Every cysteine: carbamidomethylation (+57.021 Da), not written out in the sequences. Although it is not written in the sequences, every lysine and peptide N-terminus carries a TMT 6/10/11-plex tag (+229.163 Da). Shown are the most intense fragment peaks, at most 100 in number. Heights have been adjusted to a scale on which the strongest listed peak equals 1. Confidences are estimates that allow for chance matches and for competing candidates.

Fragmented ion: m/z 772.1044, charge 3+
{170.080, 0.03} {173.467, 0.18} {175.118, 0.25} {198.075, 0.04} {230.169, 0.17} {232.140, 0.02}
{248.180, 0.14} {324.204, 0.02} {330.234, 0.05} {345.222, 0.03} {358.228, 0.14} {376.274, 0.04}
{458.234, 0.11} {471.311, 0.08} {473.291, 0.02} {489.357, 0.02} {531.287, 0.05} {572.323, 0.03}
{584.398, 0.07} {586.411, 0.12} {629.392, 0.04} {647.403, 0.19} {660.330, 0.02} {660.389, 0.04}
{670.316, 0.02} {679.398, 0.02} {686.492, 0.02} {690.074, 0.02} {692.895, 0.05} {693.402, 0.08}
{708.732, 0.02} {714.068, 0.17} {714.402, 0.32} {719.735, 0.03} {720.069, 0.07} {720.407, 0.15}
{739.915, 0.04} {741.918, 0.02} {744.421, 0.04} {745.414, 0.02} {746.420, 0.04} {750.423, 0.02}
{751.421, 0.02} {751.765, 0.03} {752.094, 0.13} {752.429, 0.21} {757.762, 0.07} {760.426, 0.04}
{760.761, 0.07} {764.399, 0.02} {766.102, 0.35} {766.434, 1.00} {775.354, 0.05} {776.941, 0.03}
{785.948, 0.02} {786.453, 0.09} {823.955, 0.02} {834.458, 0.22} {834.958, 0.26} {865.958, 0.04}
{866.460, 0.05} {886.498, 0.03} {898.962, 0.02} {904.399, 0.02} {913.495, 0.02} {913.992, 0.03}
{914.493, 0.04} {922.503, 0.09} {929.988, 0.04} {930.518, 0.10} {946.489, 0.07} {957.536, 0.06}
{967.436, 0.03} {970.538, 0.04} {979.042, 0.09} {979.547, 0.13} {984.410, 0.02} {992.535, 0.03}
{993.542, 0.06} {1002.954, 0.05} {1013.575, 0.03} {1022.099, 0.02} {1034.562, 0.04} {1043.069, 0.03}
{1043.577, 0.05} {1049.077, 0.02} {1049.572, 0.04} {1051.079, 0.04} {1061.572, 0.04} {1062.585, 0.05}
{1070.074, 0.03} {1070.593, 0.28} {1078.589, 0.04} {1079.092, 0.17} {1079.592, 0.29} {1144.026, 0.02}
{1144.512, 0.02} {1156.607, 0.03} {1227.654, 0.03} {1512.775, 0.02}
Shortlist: {"QLLCAAAIGTRPADKDR": "almost certain, 99%"}
Formula: C93[13C]8H174N28[15N]2O29S; Intensity explained: 52%; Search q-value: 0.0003; Organism: Chaetomium thermophilum; Measured neutral mass: 2313.291 Da
Peak annotations: 175.118 is y1, 647.403 is y3, 324.204 is y3++, 930.518 is y6, 750.423 is y12++, 785.948 is y13++, 865.958 is y14++, 922.503 is y15++, 979.042 is y16++, 358.228 is b1, 471.311 is b2, 584.398 is b3, 744.421 is b4, 886.498 is b6, 957.536 is b7, 692.895 is b11++, 776.941 is b13++, 834.458 is b14++, 1070.593 is b16++, 629.392 is y3-H2O, 913.495 is y6-NH3, 1227.654 is y9-NH3, 741.918 is y12-NH3++, 913.992 is y15-NH3++, 970.538 is y16-NH3++, 330.234 is a1, 766.102 is parent-H2O+++, 766.434 is parent-NH3+++, 473.291 is DK internal, 230.169 is tag ion, 693.402 is b11++ isotope, 834.958 is b14++ isotope, 866.460 is y14++ isotope, 914.493 is y15-NH3++ isotope, 979.547 is y16++ isotope

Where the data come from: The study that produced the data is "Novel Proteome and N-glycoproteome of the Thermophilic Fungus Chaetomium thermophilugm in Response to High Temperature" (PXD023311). The sample was obtained from Thermochaetoides thermophila. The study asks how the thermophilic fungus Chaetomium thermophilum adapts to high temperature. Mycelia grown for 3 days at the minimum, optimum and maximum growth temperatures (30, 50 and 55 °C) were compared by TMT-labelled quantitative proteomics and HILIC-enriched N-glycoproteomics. Experimental condition: strain: CGMCC 3.17990; material: mycelium; medium: CCM medium; time: 3 days growth; temperature: 30, 50 and 55 °C mixed in one TMT set; fraction: 7. Digestion: trypsin. These are HCD spectra acquired on Q Exactive Plus.